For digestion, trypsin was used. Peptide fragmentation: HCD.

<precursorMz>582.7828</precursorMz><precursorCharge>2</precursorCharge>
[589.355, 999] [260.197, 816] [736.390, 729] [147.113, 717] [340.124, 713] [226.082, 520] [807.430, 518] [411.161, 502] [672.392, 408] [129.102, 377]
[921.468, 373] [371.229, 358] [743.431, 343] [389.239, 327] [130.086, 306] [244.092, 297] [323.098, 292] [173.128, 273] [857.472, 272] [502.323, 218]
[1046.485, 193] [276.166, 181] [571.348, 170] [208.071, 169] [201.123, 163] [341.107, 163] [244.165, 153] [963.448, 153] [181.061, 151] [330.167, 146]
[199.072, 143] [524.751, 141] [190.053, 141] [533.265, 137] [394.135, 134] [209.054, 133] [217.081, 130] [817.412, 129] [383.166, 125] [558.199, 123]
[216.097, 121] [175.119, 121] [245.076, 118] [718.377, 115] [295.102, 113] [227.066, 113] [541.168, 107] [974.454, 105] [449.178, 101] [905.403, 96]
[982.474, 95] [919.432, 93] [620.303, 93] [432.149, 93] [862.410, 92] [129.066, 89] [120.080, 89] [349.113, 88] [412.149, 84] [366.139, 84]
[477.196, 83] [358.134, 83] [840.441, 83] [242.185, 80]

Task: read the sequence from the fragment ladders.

The precursor m/z of 582.7828 at charge 2+ translates to a neutral mass of 1163.551 Da.

y series, read from the C-terminus, starting from water plus a proton (19.018):
y1 147.113: +128.095 = K
y2 260.197: +113.084 = L/I
y3 389.239: +129.042 = E
y4 502.323: +113.084 = L/I
y5 589.355: +87.032 = S
y6 736.390: +147.035 = M(+15.99)
y7 807.430: +71.040 = A
y8 921.468: +114.038 = N
How far from the last y ion to MH+? 243.09 = a gap consistent with D + Q, or E + N, or G + W

b ladder (N-terminus first), start = proton (1.007):
b2 244.092: +243.085 = a gap consistent with D + Q, or E + N, or G + W
b3 358.134: +114.042 = N

The steps fix [243.085]NAM[+15.9949]SLELK, where a mass stands for residues that they leave open. Leu and Ile weigh the same, so both are written L.

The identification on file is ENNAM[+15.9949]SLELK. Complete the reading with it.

EN accounts for the 243.085 gap (calc. 243.086).
The whole peptide comes to 1163.549 Da, against 1163.551 measured.

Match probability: 99%
Assignments:
y5	589.355
y2	260.197
y6	736.390
y1	147.113
b3-H2O	340.124
b2-H2O	226.082
y7	807.430
b4-H2O	411.161
y6-CH4SO	672.392
y1-H2O	129.102
y8	921.468
y3-H2O	371.229
y7-CH4SO	743.431
y3	389.239
y1-NH3	130.086
b2	244.092
int. SL-CO	173.128
y8-CH4SO	857.472
y4	502.323
y5-H2O	571.348
int. SL	201.123
b3-NH3	341.107
int. SLE	330.167
b5-H2O	558.199
a2	216.097
y6-H2O	718.377
b2-NH3	227.066
b4-NH3	412.149
b3	358.134
y2-H2O	242.185